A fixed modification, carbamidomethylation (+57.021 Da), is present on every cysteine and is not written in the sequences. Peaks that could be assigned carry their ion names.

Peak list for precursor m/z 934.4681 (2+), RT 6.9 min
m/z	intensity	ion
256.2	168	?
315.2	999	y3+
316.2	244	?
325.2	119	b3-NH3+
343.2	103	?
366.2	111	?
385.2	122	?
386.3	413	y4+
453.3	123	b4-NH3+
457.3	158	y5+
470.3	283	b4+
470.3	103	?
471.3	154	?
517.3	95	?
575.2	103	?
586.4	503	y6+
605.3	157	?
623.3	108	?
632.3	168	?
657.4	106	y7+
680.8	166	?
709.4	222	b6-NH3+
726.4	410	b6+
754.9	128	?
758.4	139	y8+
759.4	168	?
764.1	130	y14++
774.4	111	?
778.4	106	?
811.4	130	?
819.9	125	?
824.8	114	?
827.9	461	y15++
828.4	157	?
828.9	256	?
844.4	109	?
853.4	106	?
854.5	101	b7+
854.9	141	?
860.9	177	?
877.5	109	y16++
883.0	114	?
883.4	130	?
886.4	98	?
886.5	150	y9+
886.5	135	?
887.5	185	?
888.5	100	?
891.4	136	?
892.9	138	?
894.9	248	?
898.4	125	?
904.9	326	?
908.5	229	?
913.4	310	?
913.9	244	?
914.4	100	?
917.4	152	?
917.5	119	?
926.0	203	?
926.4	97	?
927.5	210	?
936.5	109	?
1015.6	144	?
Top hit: NVQQQQQQQTAEAAPAK
ID confidence: firm
PTMs: none
Intensity explained: 38%
Backbone bonds with an ion: 13 of 16
Stretches of unproven order: P15-K17

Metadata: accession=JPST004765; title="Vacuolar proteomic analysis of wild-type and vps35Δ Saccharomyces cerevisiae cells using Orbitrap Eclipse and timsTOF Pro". Species of origin: Saccharomyces cerevisiae. Sample conditions: strain: BY4741; material: isolated vacuoles; genotype: vps35 deletion; time: stationary phase. The protease used was trypsin. MS2 resolution: low (0.5 m/z tolerance).